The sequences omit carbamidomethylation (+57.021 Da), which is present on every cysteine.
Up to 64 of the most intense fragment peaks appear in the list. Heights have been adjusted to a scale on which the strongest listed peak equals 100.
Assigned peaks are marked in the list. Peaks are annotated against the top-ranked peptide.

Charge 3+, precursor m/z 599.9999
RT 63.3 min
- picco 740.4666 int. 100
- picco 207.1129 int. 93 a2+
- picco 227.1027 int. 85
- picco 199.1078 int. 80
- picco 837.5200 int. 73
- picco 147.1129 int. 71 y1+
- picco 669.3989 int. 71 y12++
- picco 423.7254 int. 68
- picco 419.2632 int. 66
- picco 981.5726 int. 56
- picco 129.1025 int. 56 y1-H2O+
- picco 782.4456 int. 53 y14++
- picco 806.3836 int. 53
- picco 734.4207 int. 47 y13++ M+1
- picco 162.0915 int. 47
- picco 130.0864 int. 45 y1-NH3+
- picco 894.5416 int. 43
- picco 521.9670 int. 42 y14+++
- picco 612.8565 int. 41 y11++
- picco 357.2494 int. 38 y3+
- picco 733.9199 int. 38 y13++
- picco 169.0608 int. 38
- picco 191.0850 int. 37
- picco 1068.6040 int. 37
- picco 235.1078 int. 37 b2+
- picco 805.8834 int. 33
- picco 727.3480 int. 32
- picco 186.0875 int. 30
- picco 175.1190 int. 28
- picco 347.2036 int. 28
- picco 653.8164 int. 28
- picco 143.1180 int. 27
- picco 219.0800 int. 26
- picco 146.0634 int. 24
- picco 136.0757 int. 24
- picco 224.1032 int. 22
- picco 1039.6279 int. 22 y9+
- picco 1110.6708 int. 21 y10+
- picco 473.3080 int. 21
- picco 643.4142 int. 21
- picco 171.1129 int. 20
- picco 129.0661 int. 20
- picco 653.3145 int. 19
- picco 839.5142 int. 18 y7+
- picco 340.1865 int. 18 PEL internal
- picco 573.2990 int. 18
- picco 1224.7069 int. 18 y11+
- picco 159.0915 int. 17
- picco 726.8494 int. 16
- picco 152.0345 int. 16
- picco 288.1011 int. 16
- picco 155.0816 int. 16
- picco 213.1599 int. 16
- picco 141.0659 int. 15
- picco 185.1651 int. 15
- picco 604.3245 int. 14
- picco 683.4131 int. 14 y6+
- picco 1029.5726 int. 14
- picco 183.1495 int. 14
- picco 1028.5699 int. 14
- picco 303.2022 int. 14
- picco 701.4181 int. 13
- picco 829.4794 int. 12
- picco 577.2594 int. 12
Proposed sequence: FSPELNATVRPQTPLK
Match confidence: 0.99
Chemical formula: C81H132N22O24
Cleavages seen: 10 of 15
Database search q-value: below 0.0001
Protein match: All-trans-retinol 13,14-reductase (retsat.2, A0A8C4HDT6)
Species: Dicentrarchus labrax
Precursor neutral mass: 1796.978 Da

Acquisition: Sample species: Dicentrarchus labrax. Experimental condition: material: liver; time: 85 days of feeding. Proteolysis: trypsin. The instrument used was Q Exactive.